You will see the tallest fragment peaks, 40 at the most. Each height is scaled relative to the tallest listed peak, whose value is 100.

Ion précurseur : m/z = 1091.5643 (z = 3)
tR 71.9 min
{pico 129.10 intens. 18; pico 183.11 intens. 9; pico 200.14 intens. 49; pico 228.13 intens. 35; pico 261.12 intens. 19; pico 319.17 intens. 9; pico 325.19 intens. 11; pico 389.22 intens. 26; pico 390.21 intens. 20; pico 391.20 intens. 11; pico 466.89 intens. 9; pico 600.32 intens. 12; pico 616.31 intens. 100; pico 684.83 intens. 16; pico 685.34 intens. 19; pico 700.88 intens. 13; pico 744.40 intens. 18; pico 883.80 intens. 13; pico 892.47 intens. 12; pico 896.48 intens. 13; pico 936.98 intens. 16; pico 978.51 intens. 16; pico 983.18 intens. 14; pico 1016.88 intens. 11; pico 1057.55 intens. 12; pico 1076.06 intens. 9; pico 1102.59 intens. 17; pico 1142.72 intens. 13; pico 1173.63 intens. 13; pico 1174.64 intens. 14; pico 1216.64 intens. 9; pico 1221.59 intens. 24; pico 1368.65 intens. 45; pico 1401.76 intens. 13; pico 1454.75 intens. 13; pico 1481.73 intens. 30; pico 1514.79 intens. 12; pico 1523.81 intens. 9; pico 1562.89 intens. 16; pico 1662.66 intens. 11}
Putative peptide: NLPYKGGNTLTGLALNYIFENSFKPEAGSR selected as M+1
Certainty: fairly high
Chemical formula: C148H227N39O45
Organism: Homo sapiens
Order taken from the database: N1-L2, Y4-G12, L13-A14, L15-Y17, E20-N21, S22-F23, P25-E26, G28-R30
Marked peaks:
{pico 129.10 intens. 18 [n/a]; pico 183.11 intens. 9 [n/a]; pico 200.14 intens. 49 [a2]; pico 228.13 intens. 35 [b2]; pico 261.12 intens. 19 [PY internal]; pico 319.17 intens. 9 [y3]; pico 325.19 intens. 11 [b3]; pico 389.22 intens. 26 [PYK internal]; pico 390.21 intens. 20 [y4]; pico 391.20 intens. 11 [LNY internal]; pico 466.89 intens. 9 [n/a]; pico 600.32 intens. 12 [b12-NH3 2+]; pico 616.31 intens. 100 [y6]; pico 684.83 intens. 16 [y12 2+]; pico 685.34 intens. 19 [y12 2+ isotope]; pico 700.88 intens. 13 [b14 2+]; pico 744.40 intens. 18 [y7]; pico 883.80 intens. 13 [n/a]; pico 892.47 intens. 12 [n/a]; pico 896.48 intens. 13 [n/a]; pico 936.98 intens. 16 [n/a]; pico 978.51 intens. 16 [y9]; pico 983.18 intens. 14 [y27 3+]; pico 1016.88 intens. 11 [n/a]; pico 1057.55 intens. 12 [n/a]; pico 1076.06 intens. 9 [n/a]; pico 1102.59 intens. 17 [n/a]; pico 1142.72 intens. 13 [n/a]; pico 1173.63 intens. 13 [n/a]; pico 1174.64 intens. 14 [n/a]; pico 1216.64 intens. 9 [b12]; pico 1221.59 intens. 24 [y11]; pico 1368.65 intens. 45 [y12]; pico 1401.76 intens. 13 [n/a]; pico 1454.75 intens. 13 [n/a]; pico 1481.73 intens. 30 [y13]; pico 1514.79 intens. 12 [n/a]; pico 1523.81 intens. 9 [n/a]; pico 1562.89 intens. 16 [n/a]; pico 1662.66 intens. 11 [n/a]}

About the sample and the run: Species sampled: Homo sapiens. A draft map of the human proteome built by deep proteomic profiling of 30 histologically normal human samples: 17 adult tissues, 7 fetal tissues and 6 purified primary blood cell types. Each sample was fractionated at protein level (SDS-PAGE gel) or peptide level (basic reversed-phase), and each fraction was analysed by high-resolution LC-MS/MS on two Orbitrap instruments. The sample: clinical group: histologically normal; time: fetal; material: ovary; extract: basic reversed-phase peptide fractionation; method: basic reversed-phase fractionation, LTQ Orbitrap Elite; fraction: 06. Proteins were subjected to digestion with trypsin. How were the ions fragmented? By HCD.